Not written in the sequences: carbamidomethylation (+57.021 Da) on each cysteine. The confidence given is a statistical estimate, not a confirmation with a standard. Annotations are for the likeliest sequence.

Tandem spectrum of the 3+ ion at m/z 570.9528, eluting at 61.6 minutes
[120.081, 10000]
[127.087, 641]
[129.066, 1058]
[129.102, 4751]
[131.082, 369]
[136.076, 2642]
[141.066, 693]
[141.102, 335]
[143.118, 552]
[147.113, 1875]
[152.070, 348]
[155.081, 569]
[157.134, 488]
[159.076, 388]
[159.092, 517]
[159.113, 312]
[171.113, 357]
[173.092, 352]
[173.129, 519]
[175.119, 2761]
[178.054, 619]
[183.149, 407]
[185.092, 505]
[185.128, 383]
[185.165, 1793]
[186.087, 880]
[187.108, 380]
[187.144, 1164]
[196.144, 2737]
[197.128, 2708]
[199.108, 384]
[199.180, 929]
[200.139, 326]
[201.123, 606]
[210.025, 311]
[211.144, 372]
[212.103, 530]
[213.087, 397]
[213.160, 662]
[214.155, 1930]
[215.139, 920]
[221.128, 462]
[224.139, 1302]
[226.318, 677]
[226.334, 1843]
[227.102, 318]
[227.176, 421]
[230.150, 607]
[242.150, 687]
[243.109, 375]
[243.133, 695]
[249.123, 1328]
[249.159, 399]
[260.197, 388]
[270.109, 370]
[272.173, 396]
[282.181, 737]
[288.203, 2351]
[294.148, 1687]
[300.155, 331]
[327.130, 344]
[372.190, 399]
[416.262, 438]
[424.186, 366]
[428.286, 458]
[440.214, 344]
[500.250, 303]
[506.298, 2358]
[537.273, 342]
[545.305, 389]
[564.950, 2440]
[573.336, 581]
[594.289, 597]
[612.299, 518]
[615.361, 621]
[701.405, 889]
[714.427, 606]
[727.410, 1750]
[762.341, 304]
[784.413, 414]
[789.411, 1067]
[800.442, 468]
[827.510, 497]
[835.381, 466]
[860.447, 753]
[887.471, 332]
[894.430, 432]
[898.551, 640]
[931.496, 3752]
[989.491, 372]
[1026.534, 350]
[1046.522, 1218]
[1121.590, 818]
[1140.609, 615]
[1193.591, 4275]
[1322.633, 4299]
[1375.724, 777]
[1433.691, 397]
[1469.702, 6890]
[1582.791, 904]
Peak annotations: 175.119 (y1 +R), 288.203 (y2 +L), 416.262 (y3 +Q), 545.305 (y4 +E), 701.405 (y5 +R), 931.496 (y7 +TE), 1046.522 (y8 +D), 1193.591 (y9 +F), 1322.633 (y10 +E), 1469.702 (y11 +F), 1582.791 (y12 +L), 242.150 (b2 +QL), 224.139 (b2-H2O), 372.190 (b3-NH3), 500.250 (b4-H2O), 762.341 (b6-H2O), 214.155 (a2), 564.950 (precursor-H2O 3+), 424.186 (internal FEF), 537.273 (internal LFEF), 120.081 (F immonium)
Assignment: QLFEFDTEREQLR
Reliability: high, 99%
PTMs: none; Calculated monoisotopic mass: 1709.8373 Da; Precursor error: -0.4 ppm; Explained intensity: 43%; Bonds covered: 11 of 12; Source protein: Cortactin-binding protein 2 (Cttnbp2, Q2IBD4); Location: 229-241; Order not fixed by the main ion series: T7-E8

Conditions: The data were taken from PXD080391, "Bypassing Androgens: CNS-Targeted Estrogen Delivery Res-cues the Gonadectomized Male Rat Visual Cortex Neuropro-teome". The sample material stems from Rattus norvegicus. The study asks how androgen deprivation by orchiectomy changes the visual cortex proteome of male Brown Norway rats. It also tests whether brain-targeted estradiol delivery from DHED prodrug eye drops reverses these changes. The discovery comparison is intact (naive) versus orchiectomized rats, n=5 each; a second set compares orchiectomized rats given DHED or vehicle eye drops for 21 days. Recorded for this sample: strain: Brown Norway; material: visual cortex; treatment: orchiectomy. Enzyme: trypsin. Instrument of acquisition: Orbitrap Exploris 480.